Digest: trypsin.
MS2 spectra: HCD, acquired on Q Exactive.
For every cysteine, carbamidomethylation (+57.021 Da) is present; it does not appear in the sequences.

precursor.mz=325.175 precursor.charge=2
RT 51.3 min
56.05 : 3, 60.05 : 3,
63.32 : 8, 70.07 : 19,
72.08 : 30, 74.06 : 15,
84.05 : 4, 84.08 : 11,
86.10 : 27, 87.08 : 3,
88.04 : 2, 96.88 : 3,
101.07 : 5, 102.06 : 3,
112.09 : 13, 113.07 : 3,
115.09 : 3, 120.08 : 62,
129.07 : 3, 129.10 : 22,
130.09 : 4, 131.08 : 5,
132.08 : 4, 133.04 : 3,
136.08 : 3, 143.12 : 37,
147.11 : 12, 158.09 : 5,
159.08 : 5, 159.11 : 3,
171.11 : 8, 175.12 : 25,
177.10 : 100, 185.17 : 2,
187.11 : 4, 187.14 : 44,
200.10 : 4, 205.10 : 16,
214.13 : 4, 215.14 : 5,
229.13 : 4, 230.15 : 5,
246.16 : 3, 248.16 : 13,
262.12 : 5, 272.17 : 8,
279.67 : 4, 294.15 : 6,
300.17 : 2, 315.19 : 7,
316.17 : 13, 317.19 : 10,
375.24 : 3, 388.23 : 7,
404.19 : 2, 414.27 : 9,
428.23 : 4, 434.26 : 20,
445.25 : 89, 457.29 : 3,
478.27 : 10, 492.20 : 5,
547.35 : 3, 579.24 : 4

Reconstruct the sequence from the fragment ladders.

The uncharged mass of the precursor at m/z 325.175 (2+) is 648.335 Da.

y ions: C-terminus first, starting mass water plus a proton (19.018):
y1 175.12: +156.10 = R
y2 246.16: +71.04 = A
y3 317.19: +71.03 = A
y4 388.23: +71.04 = A
y5 445.25: +57.02 = G
Spacing between the final y ion and MH+: 204.09 = tentatively F + G, order unknown

b ladder (N-terminus first), start = proton (1.007):
b2 205.10: +204.09 = tentatively F + G, order unknown
b3 262.12: +57.02 = G
b5 404.19: +142.07 = possibly A + A
Gap from the last b ion to MH+ - H2O: 227.14 = tentatively A + R, or L/I + N, or Q + V, order unknown

Reading, N- to C-terminus: {204.09}GAAAR (unresolved stretches are given as masses).

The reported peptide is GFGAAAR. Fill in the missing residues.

- GF: calculated 204.090, observed 204.09
Its calculated mass is 648.334 Da, and the precursor gives 648.335.

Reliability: very strong
Peak annotations:
y1 175.12
y2 246.16
y3 317.19
y4 388.23
y5 445.25
b2 205.10
b3 262.12
b5 404.19
y1-NH3 158.09
y2-NH3 229.13
y3-NH3 300.17
y5-NH3 428.23
a2 177.10
precursor-H2O++ 316.17
internal-GA-CO 101.07
internal-GA 129.07
internal-GAA 200.10
imm(R-NH3) 112.09
imm(F) 120.08